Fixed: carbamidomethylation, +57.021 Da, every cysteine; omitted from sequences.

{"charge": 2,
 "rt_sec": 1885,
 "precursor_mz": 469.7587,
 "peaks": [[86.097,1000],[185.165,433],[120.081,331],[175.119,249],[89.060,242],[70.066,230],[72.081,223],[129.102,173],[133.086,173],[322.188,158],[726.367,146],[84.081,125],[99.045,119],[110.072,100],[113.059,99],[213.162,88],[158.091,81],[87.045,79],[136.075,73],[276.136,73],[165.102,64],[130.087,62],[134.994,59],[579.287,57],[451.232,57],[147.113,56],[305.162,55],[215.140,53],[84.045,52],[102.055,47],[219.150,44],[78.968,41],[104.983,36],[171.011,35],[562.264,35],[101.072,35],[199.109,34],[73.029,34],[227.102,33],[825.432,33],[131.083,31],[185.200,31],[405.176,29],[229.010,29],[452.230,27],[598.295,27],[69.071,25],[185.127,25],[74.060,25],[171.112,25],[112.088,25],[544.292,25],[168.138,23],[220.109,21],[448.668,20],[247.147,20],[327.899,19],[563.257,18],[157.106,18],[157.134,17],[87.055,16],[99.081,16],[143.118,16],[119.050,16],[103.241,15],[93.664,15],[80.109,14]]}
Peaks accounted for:
imm(V) 72.08
imm(E-H2O) 84.05
imm(L/I) 86.10
imm(Q) 101.07
imm(E) 102.06
imm(R-NH3) 112.09
imm(F) 120.08
y1-NH3 158.09
y1 175.12
a2 185.17
b2 213.16
VF-CO internal 219.15
VF internal 247.15
FQ internal 276.14
y2-NH3 305.16
y2 322.19
FQE internal 405.18
y3 451.23
y4-NH3 562.26
y4 579.29
y5 726.37
y6 825.43
First choice: IVFQEFR
Probability: 99%
Chemical formula: C45H67N11O11; Monoisotopic mass: 937.5022 Da; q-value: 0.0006; Observed mass: 937.503 Da; Stretches of unproven order: none

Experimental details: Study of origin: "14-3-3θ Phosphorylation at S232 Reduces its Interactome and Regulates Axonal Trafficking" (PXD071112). Biological source: Mus musculus. Recorded for this sample: material: cerebral cortex; genotype: 14-3-3θ S232A knock-in; sex: female; time: 3 months of age; extract: anti-14-3-3θ immunoprecipitation. Enzyme used for proteolysis: trypsin. MS instrument: LTQ Orbitrap Velos | fragmentation: HCD.